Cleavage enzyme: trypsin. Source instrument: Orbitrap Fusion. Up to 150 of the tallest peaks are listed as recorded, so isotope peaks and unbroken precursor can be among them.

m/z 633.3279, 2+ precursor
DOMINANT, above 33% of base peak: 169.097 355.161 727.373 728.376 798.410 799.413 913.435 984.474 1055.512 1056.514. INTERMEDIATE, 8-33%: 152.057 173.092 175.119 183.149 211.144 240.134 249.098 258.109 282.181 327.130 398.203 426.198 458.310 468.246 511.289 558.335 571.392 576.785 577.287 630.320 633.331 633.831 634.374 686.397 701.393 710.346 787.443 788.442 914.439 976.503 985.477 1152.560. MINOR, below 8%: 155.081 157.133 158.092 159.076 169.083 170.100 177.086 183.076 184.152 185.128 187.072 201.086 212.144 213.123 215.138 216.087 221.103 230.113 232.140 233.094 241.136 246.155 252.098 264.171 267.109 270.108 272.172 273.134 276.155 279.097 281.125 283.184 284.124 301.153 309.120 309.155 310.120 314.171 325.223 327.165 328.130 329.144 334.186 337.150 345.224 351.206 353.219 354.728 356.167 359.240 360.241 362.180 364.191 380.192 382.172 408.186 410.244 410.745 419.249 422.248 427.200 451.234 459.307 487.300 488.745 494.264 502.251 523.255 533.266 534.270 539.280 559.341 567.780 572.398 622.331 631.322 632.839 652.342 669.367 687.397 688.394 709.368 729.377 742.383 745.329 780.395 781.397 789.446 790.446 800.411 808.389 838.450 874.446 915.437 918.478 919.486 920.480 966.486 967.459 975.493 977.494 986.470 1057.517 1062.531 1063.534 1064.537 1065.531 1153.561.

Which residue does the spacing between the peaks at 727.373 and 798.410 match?
The step is 71.037; alanine (A) has residue mass 71.037 and matches it.

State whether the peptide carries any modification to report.
No.

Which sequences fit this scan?
  LPAADAPPRAETG: confident, 98%

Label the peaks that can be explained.
159.076 -> y2-H2O; 169.097 -> int PA; 170.100 -> int PA iso1; 177.086 -> y2; 183.149 -> a2; 184.152 -> a2 iso1; 187.072 -> int AD; 211.144 -> b2; 240.134 -> int PAA; 241.136 -> int PAA iso1; 258.109 -> int AAD; 264.171 -> b3-H2O; 282.181 -> b3; 283.184 -> b3 iso1; 284.124 -> int DAP; 325.223 -> a4; 329.144 -> int AADA; 353.219 -> b4; 355.161 -> int PAAD; 356.167 -> int PAAD iso1; 364.191 -> y7++; 422.248 -> int APPR; 426.198 -> int PAADA; 427.200 -> int PAADA iso1; 468.246 -> b5; 511.289 -> a6; 533.266 -> y5; 539.280 -> b6; 567.780 -> y12-H2O++; 576.785 -> y12++; 577.287 -> y12++ iso1; 630.320 -> y6; 631.322 -> y6 iso1; 633.331 -> p++; 633.831 -> p++ iso1; 652.342 -> int PPRAET; 709.368 -> y7-H2O; 710.346 -> y7-NH3; 727.373 -> y7; 728.376 -> y7 iso1; 729.377 -> y7 iso2; 780.395 -> y8-H2O; 781.397 -> y8-H2O iso1; 798.410 -> y8; 799.413 -> y8 iso1; 800.411 -> y8 iso2; 913.435 -> y9; 914.439 -> y9 iso1; 915.437 -> y9 iso2; 984.474 -> y10; 985.477 -> y10 iso1; 1055.512 -> y11; 1056.514 -> y11 iso1; 1057.517 -> y11 iso2; 1152.560 -> y12; 1153.561 -> y12 iso1
Probably mixed in: EASGMTQAQLAR, charge 2, m/z 631.81; its peaks: 175.119 -> y1; 201.086 -> b2; 246.155 -> y2; 359.240 -> y3; 487.300 -> y4; 558.335 -> y5; 686.397 -> y6; 787.443 -> y7; 918.478 -> y8; 1062.531 -> y10